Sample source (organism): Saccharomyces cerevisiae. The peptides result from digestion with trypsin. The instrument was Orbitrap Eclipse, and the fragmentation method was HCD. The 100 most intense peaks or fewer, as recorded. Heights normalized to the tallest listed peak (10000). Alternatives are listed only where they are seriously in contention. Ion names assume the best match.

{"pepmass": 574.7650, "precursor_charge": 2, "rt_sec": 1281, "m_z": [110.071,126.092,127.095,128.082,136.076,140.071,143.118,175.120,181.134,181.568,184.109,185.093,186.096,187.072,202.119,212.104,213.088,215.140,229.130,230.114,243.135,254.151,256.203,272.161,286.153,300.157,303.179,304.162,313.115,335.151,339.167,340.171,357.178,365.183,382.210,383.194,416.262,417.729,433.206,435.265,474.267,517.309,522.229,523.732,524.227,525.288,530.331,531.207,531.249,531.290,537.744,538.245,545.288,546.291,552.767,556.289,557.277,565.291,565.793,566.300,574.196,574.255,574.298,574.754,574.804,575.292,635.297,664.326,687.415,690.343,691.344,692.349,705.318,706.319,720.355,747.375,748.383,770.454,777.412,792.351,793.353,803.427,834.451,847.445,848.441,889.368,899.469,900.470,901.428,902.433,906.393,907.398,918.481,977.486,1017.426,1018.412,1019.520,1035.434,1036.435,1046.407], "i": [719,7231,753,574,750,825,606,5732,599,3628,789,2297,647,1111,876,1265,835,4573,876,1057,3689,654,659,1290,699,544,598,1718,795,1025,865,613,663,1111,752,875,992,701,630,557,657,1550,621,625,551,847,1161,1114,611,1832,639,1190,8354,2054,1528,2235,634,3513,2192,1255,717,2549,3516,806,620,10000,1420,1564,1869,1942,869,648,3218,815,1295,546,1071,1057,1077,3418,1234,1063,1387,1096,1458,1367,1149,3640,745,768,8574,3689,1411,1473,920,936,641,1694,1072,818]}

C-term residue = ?
R, that is, arginine.

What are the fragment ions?
175.12 (y1); 335.15 (y2); 545.29 (y4); 705.32 (y5); 792.35 (y6); 906.39 (y7); 1035.43 (y8); 243.14 (b2); 357.18 (b3); 889.37 (y7-NH3); 1017.43 (y8-H2O); 1018.41 (y8-NH3); 339.17 (b3-H2O); 215.14 (a2); 531.21 (int. C[Carbamidomethyl]PLC[Carbamidomethyl]); 546.29 (y4 13C); 706.32 (y5 13C); 793.35 (y6 13C); 907.40 (y7 13C); 1036.44 (y8 13C)

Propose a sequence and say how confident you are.
#1 LENSC[Carbamidomethyl]PLC[Carbamidomethyl]R	99%

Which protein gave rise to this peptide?
Protein SAN1 (SAN1, P22470), residues 272 to 280.

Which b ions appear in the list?
b2 and b3.